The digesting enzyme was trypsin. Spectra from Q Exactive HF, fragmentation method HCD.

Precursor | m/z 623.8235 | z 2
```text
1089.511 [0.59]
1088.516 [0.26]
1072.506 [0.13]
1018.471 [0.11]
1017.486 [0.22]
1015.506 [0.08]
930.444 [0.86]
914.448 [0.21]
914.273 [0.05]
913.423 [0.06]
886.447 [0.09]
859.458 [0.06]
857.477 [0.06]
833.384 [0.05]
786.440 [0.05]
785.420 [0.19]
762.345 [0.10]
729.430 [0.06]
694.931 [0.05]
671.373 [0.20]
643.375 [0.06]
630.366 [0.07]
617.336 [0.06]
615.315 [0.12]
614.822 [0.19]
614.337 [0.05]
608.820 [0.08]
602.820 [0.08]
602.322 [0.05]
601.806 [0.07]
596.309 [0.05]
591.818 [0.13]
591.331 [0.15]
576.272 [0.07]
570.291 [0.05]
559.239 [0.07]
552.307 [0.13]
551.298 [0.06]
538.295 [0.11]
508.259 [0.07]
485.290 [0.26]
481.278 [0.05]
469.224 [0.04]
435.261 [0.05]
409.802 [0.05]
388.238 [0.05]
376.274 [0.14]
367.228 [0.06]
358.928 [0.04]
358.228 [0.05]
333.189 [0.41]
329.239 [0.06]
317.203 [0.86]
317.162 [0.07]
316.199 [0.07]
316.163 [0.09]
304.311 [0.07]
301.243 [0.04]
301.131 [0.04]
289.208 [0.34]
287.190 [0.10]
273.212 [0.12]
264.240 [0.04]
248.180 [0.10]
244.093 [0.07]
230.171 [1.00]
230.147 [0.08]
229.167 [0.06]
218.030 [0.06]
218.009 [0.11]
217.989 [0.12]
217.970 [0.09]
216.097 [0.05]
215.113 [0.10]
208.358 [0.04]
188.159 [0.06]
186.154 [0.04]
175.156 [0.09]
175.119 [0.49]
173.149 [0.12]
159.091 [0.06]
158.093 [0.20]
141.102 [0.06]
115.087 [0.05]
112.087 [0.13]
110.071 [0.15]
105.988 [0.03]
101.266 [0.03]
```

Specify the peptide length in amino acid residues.
Number of residues: 9.

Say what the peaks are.
mz,ion
175.119,y1 +R
333.189,y3 +TG
576.272,y5 +NE
762.345,y6 +W
833.384,y7 +A
930.444,y8 +P
317.203,b1 +[TMT6plex]-S
485.290,b3 +PA
671.373,b4 +W
785.420,b5 +N
914.448,b6 +E
1015.506,b7 +T
1072.506,b8 +G
158.093,y1-NH3
215.113,y2-NH3
316.163,y3-NH3
559.239,y5-NH3
913.423,y8-NH3
289.208,a1
643.375,a4
614.822,precursor-H2O^2
615.315,precursor-NH3^2
216.097,int. NE-CO
244.093,int. NE
301.131,int. WN
469.224,int. PAWN
112.087,imm. R-NH3
159.091,imm. W
230.171,cleaved tag

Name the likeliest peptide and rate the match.
[TMT6plex]-SPAWNETGR [almost certain]

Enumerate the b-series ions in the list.
b1, b3, b4, b5, b6, b7 and b8.

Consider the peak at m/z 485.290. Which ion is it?
Peak m/z 485.290 -> b3: the first 3 residues (SPA), charge 1+.